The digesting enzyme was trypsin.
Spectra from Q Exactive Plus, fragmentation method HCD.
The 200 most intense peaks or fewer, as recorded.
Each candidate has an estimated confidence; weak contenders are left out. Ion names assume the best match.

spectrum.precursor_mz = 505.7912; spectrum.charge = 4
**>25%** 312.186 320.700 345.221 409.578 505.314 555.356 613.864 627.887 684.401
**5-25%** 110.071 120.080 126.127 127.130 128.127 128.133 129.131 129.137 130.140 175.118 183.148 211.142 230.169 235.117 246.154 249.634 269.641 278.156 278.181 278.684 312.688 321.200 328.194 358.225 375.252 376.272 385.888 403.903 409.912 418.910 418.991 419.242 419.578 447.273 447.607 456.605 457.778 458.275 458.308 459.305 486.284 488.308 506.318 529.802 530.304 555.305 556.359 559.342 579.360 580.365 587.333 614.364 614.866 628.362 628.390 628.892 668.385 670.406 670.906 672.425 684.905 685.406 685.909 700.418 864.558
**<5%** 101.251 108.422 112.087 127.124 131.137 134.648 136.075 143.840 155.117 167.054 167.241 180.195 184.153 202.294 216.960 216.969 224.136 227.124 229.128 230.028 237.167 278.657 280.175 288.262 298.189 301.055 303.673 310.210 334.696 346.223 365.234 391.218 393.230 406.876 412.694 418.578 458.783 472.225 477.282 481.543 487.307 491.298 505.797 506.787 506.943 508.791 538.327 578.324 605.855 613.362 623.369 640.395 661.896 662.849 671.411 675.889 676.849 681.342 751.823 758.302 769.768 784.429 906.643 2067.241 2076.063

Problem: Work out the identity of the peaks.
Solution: 175.118 y1 +R, 246.154 y2 +A, 345.221 y3 +V, 458.308 y4 +L, 555.356 y5 +P, 278.181 y5++, 864.558 y8 +PVI, 579.360 y10++ +HR, 627.887 y11++ +P, 358.225 b1 +(tmt)-Q, 486.284 b2 +Q, 676.849 b9++, 229.128 y2-NH3, 328.194 y3-NH3, 538.327 y5-NH3, 555.305 b3-H3PO4, 668.385 b4-H3PO4, 529.802 b7-H3PO4++, 578.324 b8-H3PO4++, 684.401 b10-H3PO4++, 310.210 PVI internal, 391.218 PHR internal, 587.333 PHRPV internal, 700.418 PHRPVI internal, 110.071 Imm-H, 112.087 Imm-R-NH3, 230.169 intact tag, 126.127 tag reporter, 127.124 tag reporter, 127.130 tag reporter, 128.127 tag reporter, 128.133 tag reporter, 129.131 tag reporter, 129.137 tag reporter, 130.140 tag reporter, 131.137 tag reporter, 278.684 y5++ M+1, 346.223 y3 M+1, 530.304 b7-H3PO4++ M+1, 556.359 y5 M+1, 628.390 y11++ M+1, 628.892 y11++ M+2, 684.905 b10-H3PO4++ M+1, 685.406 b10-H3PO4++ M+2, 685.909 b10-H3PO4++ M+3

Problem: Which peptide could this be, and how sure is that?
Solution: (tmt)-QQS(ph)LPHRPVIPLVAR
Assignment confidence: 99%

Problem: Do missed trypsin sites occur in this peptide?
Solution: Missed cleavages: none.